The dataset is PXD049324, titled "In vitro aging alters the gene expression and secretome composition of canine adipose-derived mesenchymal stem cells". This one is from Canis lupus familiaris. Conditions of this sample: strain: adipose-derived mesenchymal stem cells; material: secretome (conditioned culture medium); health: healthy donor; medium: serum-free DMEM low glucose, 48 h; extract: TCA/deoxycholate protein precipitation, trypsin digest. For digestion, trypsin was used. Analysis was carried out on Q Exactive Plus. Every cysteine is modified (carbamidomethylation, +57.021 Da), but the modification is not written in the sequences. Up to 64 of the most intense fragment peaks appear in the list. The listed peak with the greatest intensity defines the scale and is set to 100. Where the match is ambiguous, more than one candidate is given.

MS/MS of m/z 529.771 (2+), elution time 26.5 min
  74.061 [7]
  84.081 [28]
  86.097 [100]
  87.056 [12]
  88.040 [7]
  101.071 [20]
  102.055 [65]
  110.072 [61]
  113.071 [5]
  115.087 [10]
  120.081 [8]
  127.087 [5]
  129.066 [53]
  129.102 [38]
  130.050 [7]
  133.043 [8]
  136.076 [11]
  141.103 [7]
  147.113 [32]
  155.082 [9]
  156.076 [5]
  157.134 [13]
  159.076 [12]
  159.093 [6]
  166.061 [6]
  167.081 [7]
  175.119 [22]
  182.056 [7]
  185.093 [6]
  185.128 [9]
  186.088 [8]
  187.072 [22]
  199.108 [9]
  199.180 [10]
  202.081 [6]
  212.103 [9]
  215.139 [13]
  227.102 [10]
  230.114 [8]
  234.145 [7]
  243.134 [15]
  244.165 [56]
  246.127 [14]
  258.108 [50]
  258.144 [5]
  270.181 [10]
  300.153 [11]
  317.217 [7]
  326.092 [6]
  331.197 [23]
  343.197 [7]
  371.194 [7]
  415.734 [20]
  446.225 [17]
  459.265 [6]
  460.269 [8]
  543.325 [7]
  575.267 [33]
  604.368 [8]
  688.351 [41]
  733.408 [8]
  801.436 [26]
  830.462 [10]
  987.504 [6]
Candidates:
- AGELLEDSPK | 0.99
Assigned peaks:
y1 147.113
y2 244.165
y3 331.197
y4 446.225
y5 575.267
y6 688.351
y7 801.436
y9 987.504
b2 129.066
b3 258.108
b4 371.194
y1-H2O 129.102
a2 101.071
a3 230.114
a4 343.197
int(GE-CO) 159.076
int(SP-H2O) 167.081
int(SP) 185.093
int(GE) 187.072
int(EL-CO) 215.139
int(EL) 243.134
int(GEL) 300.153
immonium K-NH3 84.081
immonium L/I 86.097
immonium D 88.040
immonium E 102.055